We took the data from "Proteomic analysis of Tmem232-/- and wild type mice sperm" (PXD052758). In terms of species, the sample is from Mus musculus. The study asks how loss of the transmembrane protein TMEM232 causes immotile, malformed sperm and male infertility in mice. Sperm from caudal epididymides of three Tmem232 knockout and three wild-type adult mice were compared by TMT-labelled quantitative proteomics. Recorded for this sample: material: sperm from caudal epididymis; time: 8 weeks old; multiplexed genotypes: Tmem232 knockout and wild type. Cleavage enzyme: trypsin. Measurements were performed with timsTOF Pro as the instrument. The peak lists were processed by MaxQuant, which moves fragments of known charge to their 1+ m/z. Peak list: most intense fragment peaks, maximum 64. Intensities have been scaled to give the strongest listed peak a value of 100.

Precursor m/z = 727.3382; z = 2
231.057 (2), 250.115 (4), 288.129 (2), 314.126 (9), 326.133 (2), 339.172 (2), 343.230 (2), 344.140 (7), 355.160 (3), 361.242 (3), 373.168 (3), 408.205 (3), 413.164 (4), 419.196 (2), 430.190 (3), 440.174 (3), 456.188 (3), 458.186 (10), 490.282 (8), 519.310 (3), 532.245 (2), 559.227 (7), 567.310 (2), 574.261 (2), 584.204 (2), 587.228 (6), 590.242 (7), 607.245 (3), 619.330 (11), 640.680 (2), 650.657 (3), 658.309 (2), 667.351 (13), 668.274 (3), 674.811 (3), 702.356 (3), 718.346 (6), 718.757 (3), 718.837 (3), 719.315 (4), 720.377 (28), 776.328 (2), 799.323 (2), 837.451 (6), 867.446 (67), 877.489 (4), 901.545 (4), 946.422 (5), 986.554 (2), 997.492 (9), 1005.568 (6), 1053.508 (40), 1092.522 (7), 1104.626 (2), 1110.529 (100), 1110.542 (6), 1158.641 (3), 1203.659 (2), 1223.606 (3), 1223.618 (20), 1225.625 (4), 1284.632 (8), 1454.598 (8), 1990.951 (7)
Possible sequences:
1. DDLGGEFTEETIK - almost certain
Formula: C62H96N14O26
Calculated mass: 1452.6620 Da
Protein: Collagen alpha-1(V) chain (Col5a1, O88207)
Protein positions: 394-406
Organism: Mus musculus
Order not fixed by the main ion series: T11-K13
Fragment assignments:
361.242 → y3+
490.282 → y4+
619.330 → y5+
720.377 → y6+
867.446 → y7+
1053.508 → y9+
1110.529 → y10+
1223.618 → y11+
231.057 → b2+
344.140 → b3+
458.186 → b5+
587.228 → b6+
343.230 → y3-H2O+
702.356 → y6-H2O+
1092.522 → y10-H2O+
326.133 → b3-H2O+
440.174 → b5-H2O+
430.190 → a5+
718.837 → prec-NH3++